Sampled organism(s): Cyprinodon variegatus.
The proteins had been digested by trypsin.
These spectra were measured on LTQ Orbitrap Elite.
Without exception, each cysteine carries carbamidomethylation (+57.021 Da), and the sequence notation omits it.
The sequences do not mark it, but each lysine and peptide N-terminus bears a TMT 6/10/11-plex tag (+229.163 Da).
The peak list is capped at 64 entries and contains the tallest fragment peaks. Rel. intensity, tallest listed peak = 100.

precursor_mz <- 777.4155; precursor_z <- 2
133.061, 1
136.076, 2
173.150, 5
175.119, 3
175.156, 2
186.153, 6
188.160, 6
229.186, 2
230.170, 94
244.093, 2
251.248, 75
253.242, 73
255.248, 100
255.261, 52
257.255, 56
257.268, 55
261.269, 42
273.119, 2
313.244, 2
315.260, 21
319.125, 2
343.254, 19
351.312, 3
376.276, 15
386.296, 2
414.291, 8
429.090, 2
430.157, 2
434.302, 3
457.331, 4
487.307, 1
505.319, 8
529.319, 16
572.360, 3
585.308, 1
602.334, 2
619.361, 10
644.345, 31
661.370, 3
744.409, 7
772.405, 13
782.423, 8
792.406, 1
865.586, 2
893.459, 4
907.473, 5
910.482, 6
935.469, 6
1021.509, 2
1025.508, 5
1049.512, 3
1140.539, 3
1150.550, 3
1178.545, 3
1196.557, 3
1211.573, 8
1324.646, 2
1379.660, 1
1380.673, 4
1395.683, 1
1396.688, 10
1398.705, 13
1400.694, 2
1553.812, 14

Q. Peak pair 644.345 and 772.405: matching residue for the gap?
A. Gap: 128.060 | Match: glutamine (Q) | Residue mass: 128.059

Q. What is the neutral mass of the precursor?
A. In daltons, 1552.816, from (m/z − 1.00728) × 2.

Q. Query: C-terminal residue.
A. Lysine, i.e. K.

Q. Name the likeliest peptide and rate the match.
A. IADDQYNEK
Conf.: high, 99%

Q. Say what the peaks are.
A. imm. Y = 136.076, whole tag = 230.170, a1 = 315.260, b1 = 343.254, y1 = 376.276, a2 = 386.296, b2 = 414.291, int ADDQ = 430.157, y2-H2O = 487.307, y2 = 505.319, b3 = 529.319, y3-NH3 = 602.334, y3 = 619.361, b4 = 644.345, a5 = 744.409, b5 = 772.405, y4 = 782.423, y5-NH3 = 893.459, a6 = 907.473, y5 = 910.482, b6 = 935.469, a7 = 1021.509, y6 = 1025.508, b7 = 1049.512, y7 = 1140.539, b8 = 1178.545, y8 = 1211.573, parent = 1553.812

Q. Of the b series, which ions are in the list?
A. b1, b2, b3, b4, b5, b6, b7 and b8.

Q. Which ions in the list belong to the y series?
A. y1, y2, y3, y4, y5, y6, y7 and y8.

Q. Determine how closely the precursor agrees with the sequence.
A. Compared with the calculated m/z (777.4142), the error amounts to +1.6 ppm.